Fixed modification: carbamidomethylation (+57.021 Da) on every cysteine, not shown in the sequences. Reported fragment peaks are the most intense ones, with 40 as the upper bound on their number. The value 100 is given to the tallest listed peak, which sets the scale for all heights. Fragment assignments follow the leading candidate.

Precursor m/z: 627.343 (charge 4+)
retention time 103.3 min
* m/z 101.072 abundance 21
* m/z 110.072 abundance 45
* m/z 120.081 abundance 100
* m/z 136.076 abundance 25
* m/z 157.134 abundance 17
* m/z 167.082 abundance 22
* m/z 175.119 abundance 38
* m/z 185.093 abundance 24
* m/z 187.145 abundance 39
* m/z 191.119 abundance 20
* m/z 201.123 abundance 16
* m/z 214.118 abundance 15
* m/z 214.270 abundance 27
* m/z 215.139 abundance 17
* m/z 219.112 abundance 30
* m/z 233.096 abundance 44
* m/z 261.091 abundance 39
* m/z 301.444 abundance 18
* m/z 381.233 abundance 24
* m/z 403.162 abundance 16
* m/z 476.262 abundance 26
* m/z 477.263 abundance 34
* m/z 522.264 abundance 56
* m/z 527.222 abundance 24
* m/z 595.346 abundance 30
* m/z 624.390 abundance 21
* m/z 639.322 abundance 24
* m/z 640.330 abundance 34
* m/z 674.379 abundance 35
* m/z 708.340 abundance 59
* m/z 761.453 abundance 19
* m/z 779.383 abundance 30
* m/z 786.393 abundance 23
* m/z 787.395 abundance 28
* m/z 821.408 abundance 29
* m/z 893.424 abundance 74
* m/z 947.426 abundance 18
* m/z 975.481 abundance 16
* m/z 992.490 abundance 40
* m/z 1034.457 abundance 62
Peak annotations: 175.119 is y(1), 624.390 is y(5), 761.453 is y(6), 381.233 is y(6)(2+), 595.346 is y(10)(2+), 674.379 is y(12)(2+), 708.340 is b(7), 821.408 is b(8), 975.481 is b(10), 110.072 is immonium H
Suggested sequence: AVGHLDDLPGALSALSDLHAHKLR (prob. 90%)
Modified residues: none; Elemental formula: C110H180N34O33; Share of listed intensity explained: 25%; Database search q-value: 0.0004; Measured neutral mass: 2505.343 Da

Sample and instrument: The sample originates from Sus scrofa domesticus. Digestion of the proteins employed trypsin. Run on Q Exactive HF, fragmented with HCD.